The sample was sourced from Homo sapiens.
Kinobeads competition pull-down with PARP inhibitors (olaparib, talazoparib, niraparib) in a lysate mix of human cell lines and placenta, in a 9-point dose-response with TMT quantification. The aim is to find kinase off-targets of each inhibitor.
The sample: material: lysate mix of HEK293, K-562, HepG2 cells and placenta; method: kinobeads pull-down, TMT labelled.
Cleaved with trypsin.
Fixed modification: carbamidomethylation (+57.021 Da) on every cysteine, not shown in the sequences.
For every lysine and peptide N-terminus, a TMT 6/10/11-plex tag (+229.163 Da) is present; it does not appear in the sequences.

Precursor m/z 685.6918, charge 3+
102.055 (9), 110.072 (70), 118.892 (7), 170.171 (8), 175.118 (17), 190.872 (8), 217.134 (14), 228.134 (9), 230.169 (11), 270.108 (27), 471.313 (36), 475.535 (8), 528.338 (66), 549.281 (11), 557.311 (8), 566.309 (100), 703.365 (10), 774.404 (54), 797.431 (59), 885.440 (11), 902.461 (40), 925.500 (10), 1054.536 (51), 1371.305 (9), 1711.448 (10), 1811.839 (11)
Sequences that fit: {"LGAGPGDAGEVQAHPFFR": "99%"}
Mods: only the fixed ones
Theoretical neutral mass: 2054.0537 Da
Precursor error: -0.0 ppm
Explained intensity: 88%
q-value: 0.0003
Taxon: Homo sapiens
Labelled peaks:
m/z 566.309: y4+
m/z 110.072: immonium H
m/z 528.338: b4+
m/z 797.431: b7+
m/z 774.404: y6+
m/z 1054.536: b10+
m/z 902.461: y7+
m/z 471.313: b3+
m/z 270.108: int. PGD
m/z 175.118: y1+
m/z 885.440: y7-NH3+
m/z 230.169: tag ion
m/z 549.281: y4-NH3+
m/z 925.500: b9+
m/z 703.365: y5+
m/z 102.055: immonium E
m/z 228.134: int. VQ